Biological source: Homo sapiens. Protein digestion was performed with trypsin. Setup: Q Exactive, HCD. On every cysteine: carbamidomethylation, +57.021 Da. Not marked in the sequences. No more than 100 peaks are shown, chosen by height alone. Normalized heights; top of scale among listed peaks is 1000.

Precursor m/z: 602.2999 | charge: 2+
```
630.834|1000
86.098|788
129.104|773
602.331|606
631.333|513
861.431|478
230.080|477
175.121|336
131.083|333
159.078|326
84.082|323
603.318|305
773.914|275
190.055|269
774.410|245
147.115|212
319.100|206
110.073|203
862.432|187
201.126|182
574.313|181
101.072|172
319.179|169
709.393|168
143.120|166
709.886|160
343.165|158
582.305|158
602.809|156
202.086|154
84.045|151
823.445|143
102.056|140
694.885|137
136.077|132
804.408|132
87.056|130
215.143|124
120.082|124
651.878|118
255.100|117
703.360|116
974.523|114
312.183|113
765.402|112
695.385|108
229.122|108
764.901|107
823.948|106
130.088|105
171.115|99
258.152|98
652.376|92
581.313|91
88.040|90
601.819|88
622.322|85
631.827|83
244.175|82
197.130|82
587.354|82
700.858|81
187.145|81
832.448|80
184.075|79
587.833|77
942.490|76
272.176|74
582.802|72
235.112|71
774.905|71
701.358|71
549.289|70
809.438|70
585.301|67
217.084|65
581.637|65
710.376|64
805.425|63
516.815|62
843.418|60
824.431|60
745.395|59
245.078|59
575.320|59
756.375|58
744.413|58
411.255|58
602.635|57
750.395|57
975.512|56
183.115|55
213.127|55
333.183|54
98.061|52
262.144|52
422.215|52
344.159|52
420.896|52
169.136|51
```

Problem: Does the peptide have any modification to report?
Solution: None.

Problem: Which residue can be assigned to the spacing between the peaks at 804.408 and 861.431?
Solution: Peak-to-peak difference 57.023; matches glycine (G), residue mass 57.021.

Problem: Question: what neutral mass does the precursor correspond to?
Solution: 1202.585 Da, obtained as 2 × (m/z − 1.00728).

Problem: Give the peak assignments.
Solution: 175.121 = y(1)+, 312.183 = y(2)+, 411.255 = y(3)+, 574.313 = y(4)+, 703.360 = y(5)+, 804.408 = y(6)+, 861.431 = y(7)+, 974.523 = y(8)+, 230.080 = b(2)+, 343.165 = b(3)+, 843.418 = y(7)-H2O+, 422.215 = y(7)-H2O++, 87.056 = a(1)+, 202.086 = a(2)+, 84.045 = imm E-H2O, 86.098 = imm L/I, 88.040 = imm D, 102.056 = imm E, 110.073 = imm H, 136.077 = imm Y, 575.320 = y(4)+ isotope, 862.432 = y(7)+ isotope

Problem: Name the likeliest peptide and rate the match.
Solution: NDLGTEYVHR (0.99)

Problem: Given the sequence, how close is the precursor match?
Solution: That is an error of +14.3 ppm, since the calculated m/z is 602.2913.

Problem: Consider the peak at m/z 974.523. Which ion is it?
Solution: At m/z 974.523: y(8)+, corresponding to the last 8 residues (LGTEYVHR), charge 1+.

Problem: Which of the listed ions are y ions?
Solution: y1, y2, y3, y4, y5, y6, y7 and y8.